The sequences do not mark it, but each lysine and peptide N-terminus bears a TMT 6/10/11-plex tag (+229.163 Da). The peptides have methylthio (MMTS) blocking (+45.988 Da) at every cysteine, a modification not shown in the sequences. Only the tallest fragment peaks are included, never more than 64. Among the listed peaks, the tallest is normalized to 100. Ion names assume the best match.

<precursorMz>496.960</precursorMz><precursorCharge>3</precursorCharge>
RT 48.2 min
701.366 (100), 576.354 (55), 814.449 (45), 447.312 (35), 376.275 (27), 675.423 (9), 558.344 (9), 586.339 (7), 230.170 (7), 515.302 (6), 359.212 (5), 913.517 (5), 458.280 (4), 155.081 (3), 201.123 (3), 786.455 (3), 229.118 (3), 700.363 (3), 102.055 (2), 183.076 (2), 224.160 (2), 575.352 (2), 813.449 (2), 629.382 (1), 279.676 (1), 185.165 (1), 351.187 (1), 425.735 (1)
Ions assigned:
701.366 b5
576.354 y3
814.449 b6
447.312 y2
376.275 y1
675.423 y4
558.344 y3-H2O
586.339 b4
230.170 cleaved tag
515.302 b3
359.212 b1
913.517 b7
458.280 b2
201.123 internal DL-CO
786.455 a6
229.118 internal DL
102.055 imm. E
224.160 y2++
279.676 y3-H2O++
Leading candidate: EVGADLVEAK
Probability correct: 0.99
Competing matches: none found
Chemical formula: C60[13C]8H115N13[15N]2O21
Theoretical neutral mass: 1487.8601 Da
Intensity explained: 95%

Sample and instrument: The material is from Mus musculus. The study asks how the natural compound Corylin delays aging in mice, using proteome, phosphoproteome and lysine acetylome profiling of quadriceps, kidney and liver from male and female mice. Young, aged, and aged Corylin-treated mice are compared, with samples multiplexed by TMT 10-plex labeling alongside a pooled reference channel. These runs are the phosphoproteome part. The sample: strain: C57BL/6J; material: quadriceps muscle; extract: TiO2 phosphopeptide enrichment (acetyl-lysine flow-through); sex: female; mixed groups: young, aged, aged + Corylin, pooled reference. Digestion enzyme: trypsin. For these measurements the instrument was Orbitrap Fusion Lumos.